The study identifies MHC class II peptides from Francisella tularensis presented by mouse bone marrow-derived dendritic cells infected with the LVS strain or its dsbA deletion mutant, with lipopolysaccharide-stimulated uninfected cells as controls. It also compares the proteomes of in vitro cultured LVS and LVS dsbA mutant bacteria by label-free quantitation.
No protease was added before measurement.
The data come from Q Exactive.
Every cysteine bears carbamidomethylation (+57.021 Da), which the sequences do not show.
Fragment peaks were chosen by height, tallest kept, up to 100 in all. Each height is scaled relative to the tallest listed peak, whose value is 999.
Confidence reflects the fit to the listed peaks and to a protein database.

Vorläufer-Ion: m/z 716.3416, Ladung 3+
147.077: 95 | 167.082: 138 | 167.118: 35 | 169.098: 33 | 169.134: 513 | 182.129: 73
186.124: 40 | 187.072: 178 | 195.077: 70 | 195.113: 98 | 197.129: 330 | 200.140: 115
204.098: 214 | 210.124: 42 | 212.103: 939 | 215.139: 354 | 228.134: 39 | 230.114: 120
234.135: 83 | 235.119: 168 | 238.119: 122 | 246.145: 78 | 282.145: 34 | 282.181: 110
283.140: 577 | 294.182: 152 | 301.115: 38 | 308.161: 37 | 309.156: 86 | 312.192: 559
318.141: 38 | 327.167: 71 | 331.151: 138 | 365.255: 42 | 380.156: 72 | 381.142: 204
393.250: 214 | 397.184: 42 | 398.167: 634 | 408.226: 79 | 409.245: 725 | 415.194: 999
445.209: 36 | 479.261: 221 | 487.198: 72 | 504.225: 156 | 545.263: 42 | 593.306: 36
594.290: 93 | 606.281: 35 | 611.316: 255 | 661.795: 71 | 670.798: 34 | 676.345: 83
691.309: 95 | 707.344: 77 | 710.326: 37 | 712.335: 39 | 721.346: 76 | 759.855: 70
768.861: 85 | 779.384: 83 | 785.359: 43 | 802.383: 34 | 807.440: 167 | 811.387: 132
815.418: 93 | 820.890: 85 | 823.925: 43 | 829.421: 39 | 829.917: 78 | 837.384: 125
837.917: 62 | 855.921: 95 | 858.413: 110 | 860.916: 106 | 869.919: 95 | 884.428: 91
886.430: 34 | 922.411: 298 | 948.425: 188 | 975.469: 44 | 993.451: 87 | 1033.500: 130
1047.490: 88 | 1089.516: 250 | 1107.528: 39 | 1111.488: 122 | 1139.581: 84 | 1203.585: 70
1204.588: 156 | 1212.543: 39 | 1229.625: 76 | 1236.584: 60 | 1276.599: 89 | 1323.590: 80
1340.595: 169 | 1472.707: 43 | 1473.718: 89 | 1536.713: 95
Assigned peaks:
m/z 204.098: y2
m/z 318.141: y3
m/z 415.194: y4
m/z 611.316: y6
m/z 807.440: y8
m/z 186.124: b2
m/z 504.225: b5
m/z 785.359: b8
m/z 948.425: b9
m/z 1111.488: b10
m/z 1212.543: b11
m/z 1340.595: b12
m/z 670.798: b12++
m/z 1536.713: b14
m/z 768.861: b14++
m/z 187.072: y2-NH3
m/z 301.115: y3-NH3
m/z 397.184: y4-H2O
m/z 398.167: y4-NH3
m/z 594.290: y6-NH3
m/z 169.098: b2-NH3
m/z 487.198: b5-NH3
m/z 884.428: b9-CH4SO
m/z 1047.490: b10-CH4SO
m/z 1276.599: b12-CH4SO
m/z 661.795: b12-H2O++
m/z 710.326: b13-H2O++
m/z 759.855: b14-H2O++
m/z 858.413: b16-NH3++
m/z 282.145: internal PPS
m/z 283.140: internal PNA
m/z 294.182: internal PVP
m/z 309.156: internal NPP
m/z 327.167: internal TQP
m/z 393.250: internal PVPV
m/z 408.226: internal PVPN
m/z 445.209: internal PPSY
m/z 479.261: internal PVPNA
Hits:
1) GKGM[Oxidation]NPPSYYTQPVPVPNAN [high]
PTMs: oxidation on M4
Formula: C95H143N25O30S
Monoisotopic mass: 2146.0153 Da
Share of listed intensity explained: 41%
From protein: Lipopolysaccharide-induced tumor necrosis factor-alpha factor homolog (Litaf, Q9JLJ0)
Residues: 53-72
Organism: Mus musculus